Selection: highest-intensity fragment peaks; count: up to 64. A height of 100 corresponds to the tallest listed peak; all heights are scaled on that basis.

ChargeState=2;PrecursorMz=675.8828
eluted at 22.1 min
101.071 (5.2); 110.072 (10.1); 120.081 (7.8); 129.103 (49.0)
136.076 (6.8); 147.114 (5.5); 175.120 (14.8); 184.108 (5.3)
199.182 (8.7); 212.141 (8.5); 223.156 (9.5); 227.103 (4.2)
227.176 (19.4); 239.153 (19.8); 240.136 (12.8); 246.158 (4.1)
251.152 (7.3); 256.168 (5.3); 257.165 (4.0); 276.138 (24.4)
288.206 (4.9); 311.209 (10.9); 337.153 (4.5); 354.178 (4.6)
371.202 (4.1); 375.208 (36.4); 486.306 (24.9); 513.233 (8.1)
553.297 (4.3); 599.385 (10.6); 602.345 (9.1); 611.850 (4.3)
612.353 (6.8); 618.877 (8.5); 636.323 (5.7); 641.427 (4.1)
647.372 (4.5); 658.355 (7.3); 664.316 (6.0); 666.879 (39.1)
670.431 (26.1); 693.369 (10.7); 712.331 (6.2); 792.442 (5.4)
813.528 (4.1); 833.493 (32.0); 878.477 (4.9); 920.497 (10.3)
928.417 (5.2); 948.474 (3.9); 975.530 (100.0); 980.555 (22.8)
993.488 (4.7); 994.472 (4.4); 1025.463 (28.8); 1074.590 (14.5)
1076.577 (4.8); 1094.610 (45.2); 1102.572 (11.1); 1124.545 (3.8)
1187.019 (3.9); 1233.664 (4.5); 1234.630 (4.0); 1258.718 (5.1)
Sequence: QKNFYALPITR
Match confidence: near certain
Precursor mass error: +4.1 ppm; Matched intensity: 37%; Source protein: 2-oxoacid:ferredoxin oxidoreductase, gamma subunit (DEACI_2107, A0A8S0X589); Location: 106-116; Taxon: Acididesulfobacillus acetoxydans; Order not fixed by the main ion series: P8-T10
Peak assignments: y1 = 175.120; y4 = 486.306; y5 = 599.385; y6 = 670.431; y7 = 833.493; y8 = 980.555; y9 = 1094.610; y10++ = 611.850; b2 = 257.165; b3 = 371.202; y9-H2O = 1076.577; b2-H2O = 239.153; b2-NH3 = 240.136; b3-NH3 = 354.178; b5-NH3 = 664.316; a1 = 101.071; prec-H2O++ = 666.879; immonium F = 120.081; immonium Y = 136.076

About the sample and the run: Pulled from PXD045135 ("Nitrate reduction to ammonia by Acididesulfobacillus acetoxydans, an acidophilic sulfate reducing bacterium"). The sample analysed here came from Acididesulfobacillus acetoxydans. Experimental condition: strain: DSM 29876; material: cells; medium: anoxic basal medium with glycerol and yeast extract; time: mid-exponential phase; treatment: nitrate as electron acceptor (20 mM nitrate). Enzyme used for proteolysis: trypsin. Instrument used: Orbitrap Exploris 480. Fragmentation used: HCD.